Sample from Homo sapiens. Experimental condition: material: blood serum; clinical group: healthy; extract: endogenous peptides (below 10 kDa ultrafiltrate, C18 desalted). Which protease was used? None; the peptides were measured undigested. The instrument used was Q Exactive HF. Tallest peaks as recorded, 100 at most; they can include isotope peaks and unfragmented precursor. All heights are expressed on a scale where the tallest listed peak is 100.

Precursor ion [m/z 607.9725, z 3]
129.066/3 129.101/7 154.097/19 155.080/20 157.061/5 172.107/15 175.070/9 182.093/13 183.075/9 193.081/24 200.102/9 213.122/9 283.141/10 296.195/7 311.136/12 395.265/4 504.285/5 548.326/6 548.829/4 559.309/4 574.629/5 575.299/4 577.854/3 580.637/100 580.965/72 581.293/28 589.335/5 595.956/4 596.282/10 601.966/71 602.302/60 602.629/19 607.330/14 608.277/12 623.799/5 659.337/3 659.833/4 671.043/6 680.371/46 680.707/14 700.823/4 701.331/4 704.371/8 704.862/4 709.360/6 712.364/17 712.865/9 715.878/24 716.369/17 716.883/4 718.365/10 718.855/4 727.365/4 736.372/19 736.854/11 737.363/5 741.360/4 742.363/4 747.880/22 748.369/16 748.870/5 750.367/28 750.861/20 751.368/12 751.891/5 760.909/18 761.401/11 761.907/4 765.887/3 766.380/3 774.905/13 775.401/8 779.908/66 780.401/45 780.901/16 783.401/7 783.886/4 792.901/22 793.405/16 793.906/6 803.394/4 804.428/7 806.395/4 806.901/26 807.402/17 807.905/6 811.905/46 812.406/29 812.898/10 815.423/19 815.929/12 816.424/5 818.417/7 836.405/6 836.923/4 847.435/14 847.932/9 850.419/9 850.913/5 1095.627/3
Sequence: QAGAAGSRM(+15.99)NFRPGVLSS
Probability correct: 85%
Elemental formula: C75H124N26O25S; Theoretical neutral mass: 1820.8952 Da; Explained intensity: 43%; Bond coverage: 7 of 17; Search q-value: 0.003; Residues the ladder does not order: G6-R12, P13-L16
Annotated peaks: 193.08 = y(2), 559.31 = y(6), 712.36 = y(13) 2+, 747.88 = y(14) 2+, 783.40 = y(15) 2+, 811.91 = y(16) 2+, 847.44 = y(17) 2+, 200.10 = b(2), 815.42 = b(16) 2+, 175.07 = y(2)-H2O, 715.88 = y(14)-CH4SO 2+, 779.91 = y(16)-CH4SO 2+, 803.39 = y(16)-NH3 2+, 182.09 = b(2)-H2O, 183.08 = b(2)-NH3, 311.14 = b(4)-NH3, 623.80 = b(12)-NH3 2+, 700.82 = b(14)-NH3 2+, 750.37 = b(15)-NH3 2+, 806.90 = b(16)-NH3 2+, 850.42 = b(17)-NH3 2+, 172.11 = a(2), 601.97 = precursor-H2O 3+, 602.30 = precursor-H2O 3+ iso1, 701.33 = b(14)-NH3 2+ iso1, 712.87 = y(13) 2+ iso1, 807.40 = b(16)-NH3 2+ iso1, 807.91 = b(16)-NH3 2+ iso2, 812.41 = y(16) 2+ iso1, 815.93 = b(16) 2+ iso1, 816.42 = b(16) 2+ iso2, 847.93 = y(17) 2+ iso1